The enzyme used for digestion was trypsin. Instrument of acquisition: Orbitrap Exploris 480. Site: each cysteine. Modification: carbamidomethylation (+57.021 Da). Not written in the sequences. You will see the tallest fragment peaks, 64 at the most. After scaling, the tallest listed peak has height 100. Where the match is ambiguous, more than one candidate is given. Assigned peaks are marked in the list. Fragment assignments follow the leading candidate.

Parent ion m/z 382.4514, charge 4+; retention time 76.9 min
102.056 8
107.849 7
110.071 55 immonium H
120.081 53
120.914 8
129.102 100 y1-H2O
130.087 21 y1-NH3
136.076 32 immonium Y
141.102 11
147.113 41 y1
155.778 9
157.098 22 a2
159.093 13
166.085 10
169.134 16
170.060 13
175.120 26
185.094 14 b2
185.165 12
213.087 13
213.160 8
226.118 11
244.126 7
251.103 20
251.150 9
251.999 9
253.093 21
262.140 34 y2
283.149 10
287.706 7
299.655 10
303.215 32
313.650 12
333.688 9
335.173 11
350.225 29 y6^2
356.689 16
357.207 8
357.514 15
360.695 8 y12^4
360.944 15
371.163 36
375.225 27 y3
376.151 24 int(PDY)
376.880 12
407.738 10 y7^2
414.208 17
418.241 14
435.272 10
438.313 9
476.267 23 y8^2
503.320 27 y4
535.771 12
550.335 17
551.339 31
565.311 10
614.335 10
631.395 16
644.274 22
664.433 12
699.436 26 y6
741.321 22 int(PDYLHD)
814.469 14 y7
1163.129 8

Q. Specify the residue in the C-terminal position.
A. K, that is, lysine.

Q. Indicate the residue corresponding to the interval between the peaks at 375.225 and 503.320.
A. The gap is 128.095, which matches lysine (K), residue mass 128.095.

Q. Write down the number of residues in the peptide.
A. A total of 13 residues.

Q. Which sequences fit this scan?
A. SPDYLHDPVKIDK (very high)